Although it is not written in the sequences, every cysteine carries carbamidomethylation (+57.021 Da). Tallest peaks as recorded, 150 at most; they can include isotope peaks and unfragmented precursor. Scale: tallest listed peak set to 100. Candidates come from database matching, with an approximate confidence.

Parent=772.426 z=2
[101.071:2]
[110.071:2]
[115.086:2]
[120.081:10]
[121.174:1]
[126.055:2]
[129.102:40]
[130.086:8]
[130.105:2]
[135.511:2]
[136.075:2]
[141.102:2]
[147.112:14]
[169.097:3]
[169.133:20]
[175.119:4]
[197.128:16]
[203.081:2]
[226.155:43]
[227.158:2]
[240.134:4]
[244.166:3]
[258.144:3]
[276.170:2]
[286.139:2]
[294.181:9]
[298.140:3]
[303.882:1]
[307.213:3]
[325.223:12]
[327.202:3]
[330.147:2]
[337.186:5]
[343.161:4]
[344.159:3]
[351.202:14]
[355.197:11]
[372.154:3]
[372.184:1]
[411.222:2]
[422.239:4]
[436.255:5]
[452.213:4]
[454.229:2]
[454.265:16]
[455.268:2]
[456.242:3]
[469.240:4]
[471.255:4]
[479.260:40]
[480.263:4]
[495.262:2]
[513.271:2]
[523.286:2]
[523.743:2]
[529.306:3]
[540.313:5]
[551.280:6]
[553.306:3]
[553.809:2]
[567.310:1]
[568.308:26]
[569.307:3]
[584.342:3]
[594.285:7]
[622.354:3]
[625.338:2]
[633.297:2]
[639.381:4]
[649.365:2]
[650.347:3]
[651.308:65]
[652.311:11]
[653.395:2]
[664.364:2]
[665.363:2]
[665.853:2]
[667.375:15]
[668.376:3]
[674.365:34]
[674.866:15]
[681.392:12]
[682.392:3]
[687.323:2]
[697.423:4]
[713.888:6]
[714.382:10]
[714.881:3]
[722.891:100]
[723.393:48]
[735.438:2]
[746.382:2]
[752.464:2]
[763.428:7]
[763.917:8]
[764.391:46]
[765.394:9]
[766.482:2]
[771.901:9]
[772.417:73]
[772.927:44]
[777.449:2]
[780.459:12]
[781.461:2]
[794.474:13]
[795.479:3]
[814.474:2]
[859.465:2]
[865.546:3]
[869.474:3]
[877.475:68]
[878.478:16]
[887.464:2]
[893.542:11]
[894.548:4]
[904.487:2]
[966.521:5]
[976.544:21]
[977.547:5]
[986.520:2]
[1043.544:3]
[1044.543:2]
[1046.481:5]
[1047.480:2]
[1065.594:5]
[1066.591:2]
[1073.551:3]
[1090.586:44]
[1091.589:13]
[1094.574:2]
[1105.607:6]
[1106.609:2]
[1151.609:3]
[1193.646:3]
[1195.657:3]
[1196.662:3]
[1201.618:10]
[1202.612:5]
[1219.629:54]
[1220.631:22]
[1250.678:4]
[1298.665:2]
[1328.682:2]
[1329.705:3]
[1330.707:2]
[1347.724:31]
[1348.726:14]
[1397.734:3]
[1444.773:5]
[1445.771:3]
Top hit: VPKENVLIGDGAGFK, 99%
Modifications: none; Molecular formula: C70H114N18O21; Calculated monoisotopic mass: 1542.8406 Da; Share of listed intensity explained: 80%; Backbone bonds with an ion: 14 of 14; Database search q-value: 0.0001; Protein's organism: Homo sapiens; Residues whose order the peaks leave open: none
Ion assignments: 120.08 -> immonium F, 129.10 -> y1-H2O, 130.09 -> y1-NH3, 130.11 -> y1-H2O M+1, 147.11 -> y1, 169.13 -> a2, 197.13 -> b2, 226.16 -> internal-PK, 227.16 -> internal-PK M+1, 240.13 -> internal-KE-H2O, 258.14 -> internal-KE, 276.17 -> y2-H2O, 286.14 -> internal-IGD, 294.18 -> y2, 307.21 -> b3-H2O, 325.22 -> b3, 327.20 -> internal-NVL, 337.19 -> internal-PKE-H2O, 343.16 -> internal-ENV, 351.20 -> y3, 355.20 -> internal-PKE, 372.18 -> internal-KEN, 422.24 -> y4, 436.26 -> b4-H2O, 454.27 -> b4, 455.27 -> b4 M+1, 456.24 -> internal-ENVL, 469.24 -> internal-PKEN, 471.26 -> internal-KENV, 479.26 -> y5, 480.26 -> y5 M+1, 540.31 -> a5, 551.28 -> b5-NH3, 568.31 -> b5, 569.31 -> b5 M+1, 594.29 -> y6, 633.30 -> y7-H2O, 639.38 -> a6, 649.37 -> b6-H2O, 650.35 -> b6-NH3, 651.31 -> y7, 652.31 -> y7 M+1, 665.36 -> y13-H2O^2+, 665.85 -> y13-NH3^2+, 667.38 -> b6, 668.38 -> b6 M+1, 674.37 -> y13^2+, 674.87 -> y13^2+ M+1, 681.39 -> internal-PKENVL, 682.39 -> internal-PKENVL M+1, 713.89 -> y14-H2O^2+, 714.38 -> y14-NH3^2+, 714.88 -> y14-NH3^2+ M+1, 722.89 -> y14^2+, 723.39 -> y14^2+ M+1, 746.38 -> y8-H2O, 752.46 -> a7, 763.92 -> parent-NH3^2+, 764.39 -> y8, 765.39 -> y8 M+1, 780.46 -> b7, 781.46 -> b7 M+1, 859.47 -> y9-H2O, 865.55 -> a8, 877.48 -> y9, 878.48 -> y9 M+1, 893.54 -> b8, 894.55 -> b8 M+1, 976.54 -> y10, 977.55 -> y10 M+1, 1065.59 -> b10, 1066.59 -> b10 M+1, 1073.55 -> y11-NH3, 1090.59 -> y11, 1091.59 -> y11 M+1, 1193.65 -> b12, 1201.62 -> y12-H2O, 1202.61 -> y12-H2O M+1, 1219.63 -> y12, 1220.63 -> y12 M+1, 1250.68 -> b13, 1329.71 -> y13-H2O, 1330.71 -> y13-H2O M+1, 1347.72 -> y13, 1348.73 -> y13 M+1, 1397.73 -> b14, 1444.77 -> y14, 1445.77 -> y14 M+1

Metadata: The origin of the sample is Homo sapiens. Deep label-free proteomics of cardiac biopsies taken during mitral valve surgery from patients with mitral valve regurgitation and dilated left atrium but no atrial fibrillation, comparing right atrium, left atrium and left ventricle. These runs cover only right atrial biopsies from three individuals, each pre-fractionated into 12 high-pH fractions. Sample conditions: material: right atrium biopsy; clinical group: mitral valve regurgitation; fraction: 2. Peptides were produced with trypsin as the protease. Instrument: Q Exactive (fragmentation by HCD).